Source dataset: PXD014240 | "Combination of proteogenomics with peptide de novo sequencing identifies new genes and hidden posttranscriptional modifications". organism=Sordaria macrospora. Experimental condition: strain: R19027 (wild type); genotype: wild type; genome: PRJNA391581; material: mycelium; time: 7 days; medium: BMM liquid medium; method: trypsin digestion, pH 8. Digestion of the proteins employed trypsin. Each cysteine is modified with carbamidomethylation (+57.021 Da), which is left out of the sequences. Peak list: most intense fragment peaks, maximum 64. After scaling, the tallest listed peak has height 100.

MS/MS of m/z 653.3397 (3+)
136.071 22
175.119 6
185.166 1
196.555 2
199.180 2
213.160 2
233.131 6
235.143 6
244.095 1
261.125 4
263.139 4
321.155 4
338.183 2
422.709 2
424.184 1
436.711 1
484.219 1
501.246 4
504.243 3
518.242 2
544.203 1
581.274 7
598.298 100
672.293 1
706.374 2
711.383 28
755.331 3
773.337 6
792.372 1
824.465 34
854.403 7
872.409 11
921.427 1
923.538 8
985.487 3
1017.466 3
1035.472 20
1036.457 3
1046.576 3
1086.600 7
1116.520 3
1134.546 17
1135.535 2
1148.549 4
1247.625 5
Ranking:
1. GGEGQDKTVYVLLPYYR | high
Modified residues: none
Chemical formula: C90H136N22O27
Monoisotopic mass: 1956.9945 Da
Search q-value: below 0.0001
Source protein: non-specific serine/threonine protein kinase (SMACR_00346, A0A8S8ZB19)
Measured neutral mass: 1956.997 Da
Fragment matches: 598.30 (y4), 824.47 (y6), 711.38 (y5), 1035.47 (b10), 1134.55 (b11), 872.41 (b9), 923.54 (y7), 854.40 (b9-H2O), 1086.60 (y8), 581.27 (y4-NH3), 773.34 (b8), 175.12 (y1), 235.14 (internal-VY-CO), 233.13 (internal-PY-CO), 1247.63 (b12), 501.25 (y3), 321.16 (y2-NH3), 263.14 (internal-VY), 261.13 (internal-PY), 1017.47 (b10-H2O), 755.33 (b8-H2O), 1116.52 (b11-H2O), 213.16 (internal-VL), 518.24 (b10++), 338.18 (y2), 484.22 (y3-NH3), 424.18 (internal-PYY), 185.17 (internal-VL-CO), 672.29 (b7), 544.20 (b6), 244.10 (b3), 436.71 (b9++)